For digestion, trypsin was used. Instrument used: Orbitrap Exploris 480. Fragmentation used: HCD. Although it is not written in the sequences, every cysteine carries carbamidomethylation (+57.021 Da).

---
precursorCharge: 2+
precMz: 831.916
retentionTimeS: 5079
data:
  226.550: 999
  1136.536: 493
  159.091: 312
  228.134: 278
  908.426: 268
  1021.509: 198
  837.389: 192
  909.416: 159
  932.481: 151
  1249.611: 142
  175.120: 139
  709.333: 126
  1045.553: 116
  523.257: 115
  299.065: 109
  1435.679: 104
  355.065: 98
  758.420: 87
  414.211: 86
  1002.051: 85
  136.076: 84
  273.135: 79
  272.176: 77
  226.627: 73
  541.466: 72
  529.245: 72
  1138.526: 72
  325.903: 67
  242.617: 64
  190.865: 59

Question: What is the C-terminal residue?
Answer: Arginine, R.

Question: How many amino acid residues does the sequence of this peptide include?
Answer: Residues: 14.

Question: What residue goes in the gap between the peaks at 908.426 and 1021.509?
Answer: For a gap of 113.083, the match is leucine or isoleucine (L/I), with residue mass 113.084.

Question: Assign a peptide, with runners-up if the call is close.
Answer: INWIDLAQADYNAR (99%)

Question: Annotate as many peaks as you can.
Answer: 136.08 (imm. Y), 159.09 (imm. W), 175.12 (y1), 228.13 (b2), 414.21 (b3), 523.26 (y4), 529.25 (internal NWID), 709.33 (y6), 837.39 (y7), 908.43 (y8), 1021.51 (y9), 1136.54 (y10), 1249.61 (y11), 1435.68 (y12)